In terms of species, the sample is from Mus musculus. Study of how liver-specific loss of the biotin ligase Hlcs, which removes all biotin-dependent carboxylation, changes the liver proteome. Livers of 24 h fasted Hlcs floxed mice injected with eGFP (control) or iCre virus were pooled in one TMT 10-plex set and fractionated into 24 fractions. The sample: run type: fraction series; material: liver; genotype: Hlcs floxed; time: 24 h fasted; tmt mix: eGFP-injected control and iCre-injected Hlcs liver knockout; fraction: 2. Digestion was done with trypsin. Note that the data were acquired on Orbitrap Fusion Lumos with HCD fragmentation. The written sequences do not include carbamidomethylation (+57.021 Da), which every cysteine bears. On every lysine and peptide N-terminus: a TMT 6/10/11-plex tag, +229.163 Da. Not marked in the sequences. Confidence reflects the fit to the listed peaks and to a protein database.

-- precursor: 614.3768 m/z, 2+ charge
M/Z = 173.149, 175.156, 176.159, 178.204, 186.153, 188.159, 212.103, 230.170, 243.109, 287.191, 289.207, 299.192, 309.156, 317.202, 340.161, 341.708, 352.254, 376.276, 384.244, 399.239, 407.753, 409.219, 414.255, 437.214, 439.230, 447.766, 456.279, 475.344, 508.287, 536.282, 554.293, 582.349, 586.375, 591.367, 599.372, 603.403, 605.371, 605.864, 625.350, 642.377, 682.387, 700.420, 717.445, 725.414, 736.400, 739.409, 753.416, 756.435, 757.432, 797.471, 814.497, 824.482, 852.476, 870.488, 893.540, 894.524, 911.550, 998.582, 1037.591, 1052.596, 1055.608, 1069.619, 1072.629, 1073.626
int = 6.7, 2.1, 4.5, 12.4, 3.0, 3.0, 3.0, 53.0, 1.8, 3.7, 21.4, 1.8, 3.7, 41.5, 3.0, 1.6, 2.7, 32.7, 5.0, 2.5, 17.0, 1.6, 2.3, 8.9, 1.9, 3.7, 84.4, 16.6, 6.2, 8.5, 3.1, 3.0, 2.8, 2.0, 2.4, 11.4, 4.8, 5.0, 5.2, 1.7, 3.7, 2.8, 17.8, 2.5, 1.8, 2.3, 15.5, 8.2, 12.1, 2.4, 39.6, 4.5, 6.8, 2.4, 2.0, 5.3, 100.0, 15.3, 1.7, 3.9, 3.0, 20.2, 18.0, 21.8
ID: SPPNQVK 99%
Mods: only the fixed ones | Theoretical neutral mass: 1226.7389 Da | Precursor mass error: +0.1 ppm | Explained intensity: 74% | Cleavages seen: 6 of 6
Peak labels: 212.10 [internal PN] | 230.17 [cleaved tag] | 243.11 [internal NQ] | 289.21 [a(1)] | 309.16 [internal PPN] | 317.20 [b(1)] | 340.16 [internal PNQ] | 376.28 [y(1)] | 399.24 [y(5)-17(2+)] | 407.75 [y(5)(2+)] | 414.26 [b(2)] | 437.21 [internal PPNQ] | 439.23 [internal PNQV] | 447.77 [y(6)-17(2+)] | 456.28 [y(6)(2+)] | 475.34 [y(2)] | 536.28 [internal PPNQV] | 586.38 [y(3)-17] | 603.40 [y(3)] | 605.37 [precursor-18(2+)] | 605.86 [precursor-17(2+)] | 625.35 [b(4)] | 700.42 [y(4)-17] | 717.45 [y(4)] | 725.41 [a(5)] | 753.42 [b(5)] | 797.47 [y(5)-17] | 814.50 [y(5)] | 824.48 [a(6)] | 852.48 [b(6)] | 894.52 [y(6)-17] | 911.55 [y(6)]